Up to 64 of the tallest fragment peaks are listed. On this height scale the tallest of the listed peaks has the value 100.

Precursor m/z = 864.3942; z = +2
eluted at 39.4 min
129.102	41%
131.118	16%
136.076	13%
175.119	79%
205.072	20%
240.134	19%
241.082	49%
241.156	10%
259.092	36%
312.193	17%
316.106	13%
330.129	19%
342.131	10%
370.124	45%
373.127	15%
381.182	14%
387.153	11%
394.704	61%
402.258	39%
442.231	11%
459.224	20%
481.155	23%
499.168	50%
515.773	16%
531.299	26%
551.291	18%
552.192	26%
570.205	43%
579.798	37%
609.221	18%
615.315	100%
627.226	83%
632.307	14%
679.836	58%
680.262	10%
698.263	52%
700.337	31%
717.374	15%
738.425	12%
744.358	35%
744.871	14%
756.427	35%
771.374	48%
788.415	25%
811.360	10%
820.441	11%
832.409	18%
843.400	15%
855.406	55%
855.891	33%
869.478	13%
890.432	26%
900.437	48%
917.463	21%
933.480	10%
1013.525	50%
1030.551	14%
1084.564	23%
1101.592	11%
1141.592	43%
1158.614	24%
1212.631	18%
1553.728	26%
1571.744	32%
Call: [-17.0265]-QEEEAGALEAGEEARR [high]
Theoretical neutral mass: 1726.7758 Da | Precursor mass error: -1.1 ppm | Intensity explained: 52% | Protein: Myosin-14 (MYH14, Q7Z406) | Protein positions: 1397-1412
Annotation: y12^2+ at 615.315, b6 at 627.226, y1 at 175.119, y13^2+ at 679.836, b7 at 698.263, b4 at 499.168, b2 at 241.082, y7-NH3 at 771.374, b3 at 370.124, b5 at 570.205, y3 at 402.258, y11^2+ at 579.798, int. EE at 259.092, y14^2+ at 744.358, y6-NH3 at 700.337, b5-H2O at 552.192, y4 at 531.299, b4-H2O at 481.155, y8^2+ at 459.224, int. EEA at 330.129, b6-H2O at 609.221, y10^2+ at 551.291, int. EEAG at 387.153, a3 at 342.131

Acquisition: Biological source: Homo sapiens. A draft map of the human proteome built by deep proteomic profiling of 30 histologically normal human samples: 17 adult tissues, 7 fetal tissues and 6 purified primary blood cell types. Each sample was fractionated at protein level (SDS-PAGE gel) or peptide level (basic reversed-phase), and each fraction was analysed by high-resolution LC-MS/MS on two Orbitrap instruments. Recorded for this sample: clinical group: histologically normal; time: fetal; material: gut; extract: basic reversed-phase peptide fractionation; method: basic reversed-phase fractionation, LTQ Orbitrap Elite; fraction: 02. Peptides were generated by digestion with trypsin. Fragmentation method: HCD.